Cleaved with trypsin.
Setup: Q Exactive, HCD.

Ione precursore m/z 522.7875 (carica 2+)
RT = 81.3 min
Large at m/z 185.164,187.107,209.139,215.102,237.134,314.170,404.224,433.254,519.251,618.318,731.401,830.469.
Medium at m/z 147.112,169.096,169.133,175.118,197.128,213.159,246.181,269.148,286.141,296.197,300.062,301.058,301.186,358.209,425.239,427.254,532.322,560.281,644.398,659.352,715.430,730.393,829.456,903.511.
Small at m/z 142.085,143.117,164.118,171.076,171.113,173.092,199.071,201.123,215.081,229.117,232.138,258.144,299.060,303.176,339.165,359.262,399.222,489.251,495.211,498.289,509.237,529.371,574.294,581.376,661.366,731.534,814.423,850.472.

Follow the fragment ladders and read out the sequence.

Precursor neutral mass is 1043.560 Da (m/z 522.7875, charge state 2+).

y ladder, starting at 19.018 for water plus a proton, read from the C-terminus:
y1 175.118: +156.100 = R
y2 232.138: +57.020 = G
y3 303.176: +71.038 = A
y4 404.224: +101.048 = T
y5 519.251: +115.027 = D
y6 618.318: +99.067 = V
y7 731.401: +113.083 = L/I
y8 830.469: +99.068 = V
The whole peptide (MH+) lies 214.10 above the last y ion, matching a gap (could be D + V, in either order)

The b series goes from the N-terminus, and its starting value is a proton (1.007):
b2 215.102: +214.095 = a gap (could be D + V, in either order)
b3 314.170: +99.068 = V
b4 427.254: +113.084 = L/I

Partial sequence: [214.095]VLVDTAGR. I and L are not distinguished.

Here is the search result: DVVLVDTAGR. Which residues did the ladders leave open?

DV accounts for the 214.095 gap (calc. 214.095).
The whole peptide comes to 1043.561 Da, against 1043.560 measured.

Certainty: very strong, 99%
Assignments: 173.092 (internal TA) | 175.118 (y1) | 185.164 (internal VL-CO) | 187.107 (a2) | 213.159 (internal VL) | 215.102 (b2) | 232.138 (y2) | 303.176 (y3) | 314.170 (b3) | 404.224 (y4) | 427.254 (b4) | 519.251 (y5) | 618.318 (y6) | 731.401 (y7) | 830.469 (y8)